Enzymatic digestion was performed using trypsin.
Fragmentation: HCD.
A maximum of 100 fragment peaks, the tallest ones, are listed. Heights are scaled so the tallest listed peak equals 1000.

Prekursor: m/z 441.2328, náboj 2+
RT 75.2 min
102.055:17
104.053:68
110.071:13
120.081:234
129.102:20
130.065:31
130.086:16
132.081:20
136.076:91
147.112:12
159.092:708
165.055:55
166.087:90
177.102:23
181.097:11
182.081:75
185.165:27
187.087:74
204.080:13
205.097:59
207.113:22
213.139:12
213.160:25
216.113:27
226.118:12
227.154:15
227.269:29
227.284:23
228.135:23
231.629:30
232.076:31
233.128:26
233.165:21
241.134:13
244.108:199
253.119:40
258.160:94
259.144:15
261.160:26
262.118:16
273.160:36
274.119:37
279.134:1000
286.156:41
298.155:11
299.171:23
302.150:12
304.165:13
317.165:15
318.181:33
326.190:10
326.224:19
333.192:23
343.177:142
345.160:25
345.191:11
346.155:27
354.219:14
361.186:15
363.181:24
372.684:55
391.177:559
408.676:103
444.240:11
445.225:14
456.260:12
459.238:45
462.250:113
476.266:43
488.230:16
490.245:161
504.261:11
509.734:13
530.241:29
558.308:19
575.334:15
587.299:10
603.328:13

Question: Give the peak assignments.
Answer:
mz,ion
182.08,y1 +Y
279.13,y2 +P
205.10,b2 +FG
391.18,b3 +W
490.25,b4 +V
603.33,b5 +I
187.09,b2-H2O
177.10,a2
363.18,a3
462.25,a4
575.33,a5
185.17,internal-VI-CO
213.16,internal-VI
216.11,internal-GW-CO
244.11,internal-GW
258.16,internal-WV-CO
286.16,internal-WV
343.18,internal-GWV
456.26,internal-GWVI
120.08,immonium F
136.08,immonium Y
159.09,immonium W

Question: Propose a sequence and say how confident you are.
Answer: FGWVIPY
Conf.: high, 90%

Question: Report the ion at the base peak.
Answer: The m/z 279.134 peak is y2, meaning the last 2 residues (PY), charge 1+.

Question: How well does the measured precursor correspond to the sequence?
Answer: Theory gives m/z 441.2314; the error is then +3.1 ppm.

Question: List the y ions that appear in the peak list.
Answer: y1 and y2.